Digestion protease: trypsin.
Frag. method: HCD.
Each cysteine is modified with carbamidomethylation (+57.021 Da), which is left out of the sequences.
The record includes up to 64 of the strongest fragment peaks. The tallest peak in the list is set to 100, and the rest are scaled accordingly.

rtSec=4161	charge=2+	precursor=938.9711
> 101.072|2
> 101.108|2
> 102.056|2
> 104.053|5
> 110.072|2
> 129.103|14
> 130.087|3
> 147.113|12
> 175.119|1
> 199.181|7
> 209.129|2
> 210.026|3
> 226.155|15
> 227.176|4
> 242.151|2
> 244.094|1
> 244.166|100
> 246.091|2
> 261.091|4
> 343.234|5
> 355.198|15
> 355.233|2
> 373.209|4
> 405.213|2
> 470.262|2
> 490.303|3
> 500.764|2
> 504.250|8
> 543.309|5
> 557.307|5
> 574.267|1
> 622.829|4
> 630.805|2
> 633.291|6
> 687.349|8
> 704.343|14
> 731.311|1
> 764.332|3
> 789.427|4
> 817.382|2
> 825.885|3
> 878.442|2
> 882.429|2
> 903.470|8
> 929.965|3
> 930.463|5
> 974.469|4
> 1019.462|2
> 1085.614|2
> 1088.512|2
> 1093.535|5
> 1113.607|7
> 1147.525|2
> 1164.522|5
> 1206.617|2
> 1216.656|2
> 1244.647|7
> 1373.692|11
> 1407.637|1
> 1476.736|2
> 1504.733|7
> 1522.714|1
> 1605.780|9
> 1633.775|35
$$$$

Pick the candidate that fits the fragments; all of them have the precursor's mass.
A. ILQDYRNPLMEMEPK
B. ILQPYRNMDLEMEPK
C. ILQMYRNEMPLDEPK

It is A, ILQDYRNPLMEMEPK. For the b and y ions, the match counts are 26 for A, 17 for B and 11 for C.

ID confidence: near certain
Peak identities:
101.072 → imm. Q
101.108 → imm. K
102.056 → imm. E
104.053 → imm. M
129.103 → y1-H2O
130.087 → y1-NH3
147.113 → y1
199.181 → a2
226.155 → y2-H2O
227.176 → b2
242.151 → int. LQ
244.094 → int. QD
244.166 → y2
261.091 → int. ME
355.198 → y3-H2O
355.233 → b3
373.209 → y3
470.262 → b4
500.764 → b8++
504.250 → y4
557.307 → b9++
622.829 → b10++
633.291 → y5
687.349 → b11++
704.343 → y11++
731.311 → int. PLMEME
764.332 → y6
789.427 → b6
825.885 → y13++
882.429 → y14++
903.470 → b7
929.965 → p-H2O++
930.463 → p-NH3++
974.469 → y8
1085.614 → a9
1088.512 → y9
1113.607 → b9
1216.656 → a10
1244.647 → b10
1373.692 → b11
1476.736 → a12
1504.733 → b12
1522.714 → y12
1605.780 → a13
1633.775 → b13